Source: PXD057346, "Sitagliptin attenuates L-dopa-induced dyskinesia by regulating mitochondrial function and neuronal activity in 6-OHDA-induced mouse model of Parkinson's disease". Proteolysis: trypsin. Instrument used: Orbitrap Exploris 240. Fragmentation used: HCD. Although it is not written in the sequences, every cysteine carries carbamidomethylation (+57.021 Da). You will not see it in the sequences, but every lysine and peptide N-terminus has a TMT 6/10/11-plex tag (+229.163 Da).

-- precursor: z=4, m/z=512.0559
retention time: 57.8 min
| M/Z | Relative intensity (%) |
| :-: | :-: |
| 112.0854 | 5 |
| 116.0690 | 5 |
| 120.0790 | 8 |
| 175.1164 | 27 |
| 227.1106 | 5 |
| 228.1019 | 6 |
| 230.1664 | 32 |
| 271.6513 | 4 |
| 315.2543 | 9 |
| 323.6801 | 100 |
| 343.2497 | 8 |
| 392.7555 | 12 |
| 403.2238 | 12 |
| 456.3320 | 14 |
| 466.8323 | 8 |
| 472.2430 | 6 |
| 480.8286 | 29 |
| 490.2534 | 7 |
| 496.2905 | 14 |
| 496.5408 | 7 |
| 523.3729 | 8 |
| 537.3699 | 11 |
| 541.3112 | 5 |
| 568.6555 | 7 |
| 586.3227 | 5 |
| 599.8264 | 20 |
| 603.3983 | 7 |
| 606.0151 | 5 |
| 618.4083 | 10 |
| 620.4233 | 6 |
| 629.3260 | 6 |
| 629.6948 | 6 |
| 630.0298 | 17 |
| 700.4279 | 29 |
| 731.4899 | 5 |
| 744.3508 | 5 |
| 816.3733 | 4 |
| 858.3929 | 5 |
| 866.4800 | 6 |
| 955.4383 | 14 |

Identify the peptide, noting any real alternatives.
IIFKLPNDSRVER
Probability correct: 99%

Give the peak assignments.
323.6801,y5++
230.1664,intact tag
480.8286,b4++
700.4279,b8++
175.1164,y1
955.4383,y8-NH3
456.3320,b2
403.2238,y3
537.3699,b5++
618.4083,internal IFK
315.2543,a1
343.2497,b1
120.0790,F immonium
603.3983,b3
629.3260,y5-NH3
472.2430,internal SRVE
541.3112,y4-H2O
112.0854,R-NH3 immonium
731.4899,internal IFKL
858.3929,y7-NH3
744.3508,y6-NH3
271.6513,y4-NH3++

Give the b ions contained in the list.
b1, b2, b3, b4, b5 and b8.

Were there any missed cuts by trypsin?
Yes, 2; the enzyme did not cut after K4 and R10.

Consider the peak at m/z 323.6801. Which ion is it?
mz=323.6801; ion=y5++; description=the last 5 residues (SRVER), charge 2+